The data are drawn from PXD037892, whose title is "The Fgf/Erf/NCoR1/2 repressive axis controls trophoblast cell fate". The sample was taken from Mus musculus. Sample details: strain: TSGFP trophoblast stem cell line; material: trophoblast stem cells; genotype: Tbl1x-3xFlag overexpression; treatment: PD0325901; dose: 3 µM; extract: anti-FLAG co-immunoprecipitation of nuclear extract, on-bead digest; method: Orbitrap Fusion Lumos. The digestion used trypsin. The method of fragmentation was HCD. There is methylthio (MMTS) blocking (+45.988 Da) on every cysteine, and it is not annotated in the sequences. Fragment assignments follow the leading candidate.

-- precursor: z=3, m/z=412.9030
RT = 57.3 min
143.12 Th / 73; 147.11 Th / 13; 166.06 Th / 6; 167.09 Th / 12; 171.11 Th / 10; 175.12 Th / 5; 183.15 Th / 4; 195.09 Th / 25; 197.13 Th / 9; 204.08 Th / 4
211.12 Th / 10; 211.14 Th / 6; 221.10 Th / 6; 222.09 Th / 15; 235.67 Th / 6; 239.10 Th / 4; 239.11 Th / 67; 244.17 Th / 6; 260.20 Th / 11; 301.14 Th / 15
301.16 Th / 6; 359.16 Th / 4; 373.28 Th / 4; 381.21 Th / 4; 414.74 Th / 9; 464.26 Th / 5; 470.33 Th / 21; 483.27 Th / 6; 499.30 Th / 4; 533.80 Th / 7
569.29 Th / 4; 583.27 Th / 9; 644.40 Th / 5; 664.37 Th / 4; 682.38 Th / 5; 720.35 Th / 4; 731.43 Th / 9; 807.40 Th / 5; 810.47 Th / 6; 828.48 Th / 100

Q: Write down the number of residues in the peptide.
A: It has 12 residues.

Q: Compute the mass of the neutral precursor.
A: The neutral mass is 1235.687 Da, from (m/z − 1.00728) × 3.

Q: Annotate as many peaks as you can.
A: y1 +K at 147.11, y2 +L at 260.20, y3 +L at 373.28, y4 +P at 470.33, y4²⁺ at 235.67, y6 +SS at 644.40, y7 +S at 731.43, y8 +P at 828.48, y8²⁺ at 414.74, y9²⁺ +H at 483.27, y10²⁺ +T at 533.80, b2 +GL at 171.11, y8-H2O at 810.47, a2 at 143.12, a3 at 244.17, PL-CO internal at 183.15, TH-CO internal at 211.12, PL internal at 211.14, TH-H2O internal at 221.10, TH internal at 239.11, PSSS internal at 359.16, PSSSPL internal at 569.29

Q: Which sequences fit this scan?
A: GLTHPSSSPLLK - 0.99